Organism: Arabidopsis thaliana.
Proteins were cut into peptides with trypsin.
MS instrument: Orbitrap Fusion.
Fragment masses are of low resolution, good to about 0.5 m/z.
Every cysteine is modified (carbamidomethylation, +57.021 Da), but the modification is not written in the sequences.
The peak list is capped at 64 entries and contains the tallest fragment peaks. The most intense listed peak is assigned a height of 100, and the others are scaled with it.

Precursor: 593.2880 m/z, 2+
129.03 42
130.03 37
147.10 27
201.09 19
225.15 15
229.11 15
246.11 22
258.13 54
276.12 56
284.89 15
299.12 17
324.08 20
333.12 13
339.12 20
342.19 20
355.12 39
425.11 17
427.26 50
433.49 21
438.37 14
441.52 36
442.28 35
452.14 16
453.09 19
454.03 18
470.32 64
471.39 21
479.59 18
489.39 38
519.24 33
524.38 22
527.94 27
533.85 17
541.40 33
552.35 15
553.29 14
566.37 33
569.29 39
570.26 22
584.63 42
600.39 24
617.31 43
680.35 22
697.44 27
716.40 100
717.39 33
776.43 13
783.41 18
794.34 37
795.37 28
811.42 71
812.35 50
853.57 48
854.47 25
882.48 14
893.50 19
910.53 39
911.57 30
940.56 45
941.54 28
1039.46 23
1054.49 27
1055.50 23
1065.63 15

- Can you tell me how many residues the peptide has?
  Number of residues: 10.

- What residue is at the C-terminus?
  The residue is lysine (K).

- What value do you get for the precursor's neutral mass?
  The value is 1184.561 Da, the product of (m/z − 1.00728) and 2.

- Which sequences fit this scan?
  MNSHVQNVEK
Match confidence: 99%

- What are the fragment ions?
  147.10,y1
276.12,y2
489.39,y4
617.31,y5
716.40,y6
853.57,y7
427.26,y7++
940.56,y8
1054.49,y9
527.94,y9++
246.11,b2
333.12,b3
470.32,b4
569.29,b5
697.44,b6
811.42,b7
910.53,b8
1039.46,b9
600.39,y5-NH3
229.11,b2-NH3
452.14,b4-H2O
453.09,b4-NH3
552.35,b5-NH3
680.35,b6-NH3
893.50,b8-NH3
584.63,parent-H2O++
471.39,b4 iso1
717.39,y6 iso1
854.47,y7 iso1
941.54,y8 iso1

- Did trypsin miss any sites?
  It has none.

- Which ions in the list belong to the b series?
  b2, b3, b4, b5, b6, b7, b8 and b9.

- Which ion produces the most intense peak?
  The m/z 716.40 peak is y6, meaning the last 6 residues (VQNVEK), charge 1+.